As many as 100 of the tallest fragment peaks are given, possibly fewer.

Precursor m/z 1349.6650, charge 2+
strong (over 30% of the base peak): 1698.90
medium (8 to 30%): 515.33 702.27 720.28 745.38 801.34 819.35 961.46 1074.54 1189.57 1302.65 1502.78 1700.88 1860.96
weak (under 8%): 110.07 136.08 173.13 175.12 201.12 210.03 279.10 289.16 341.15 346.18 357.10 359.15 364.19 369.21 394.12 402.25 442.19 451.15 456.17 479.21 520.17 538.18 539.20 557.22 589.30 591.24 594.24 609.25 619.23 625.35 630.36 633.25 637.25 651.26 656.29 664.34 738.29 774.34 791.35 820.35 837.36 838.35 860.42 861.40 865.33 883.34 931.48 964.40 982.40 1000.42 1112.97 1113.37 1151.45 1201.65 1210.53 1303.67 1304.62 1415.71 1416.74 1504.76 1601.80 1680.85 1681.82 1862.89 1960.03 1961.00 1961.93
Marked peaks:
175.12  y_1
289.16  y_2
402.25  y_3
515.33  y_4
630.36  y_5
745.38  y_6
860.42  y_7
961.46  y_8
1074.54  y_9
1189.57  y_10
1302.65  y_11
1502.78  y_13
1698.90  y_15
931.48  y_16(2+)
1961.00  y_17
201.12  b_2
364.19  b_3
479.21  b_4
594.24  b_5
651.26  b_6
738.29  b_7
837.36  b_8
1000.42  b_9
346.18  b_3-18
633.25  b_6-18
720.28  b_7-18
819.35  b_8-18
982.40  b_9-18
173.13  a_2
279.10  int(YD)
359.15  int(DGSV)
394.12  int(YDD)
451.15  int(YDDG)
625.35  int(PVSLLD)
136.08  imm Y
Best hit: TVYDDGSVYPVSLLDITDDDIINR (confidence 0.99)
Mods: none
Chemical formula: C118H184N28O44
Theoretical neutral mass: 2697.3021 Da
Precursor mass error: +4.9 ppm
Source protein: Ribosomal protein L10, putative (ACA1_271380, L8GPQ3)
Position in protein: 192-215
Precursor neutral mass: 2697.315 Da

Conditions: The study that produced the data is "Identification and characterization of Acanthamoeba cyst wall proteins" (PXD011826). The specimen is from Acanthamoeba castellanii str. Neff. The peptides come from proteins digested with trypsin.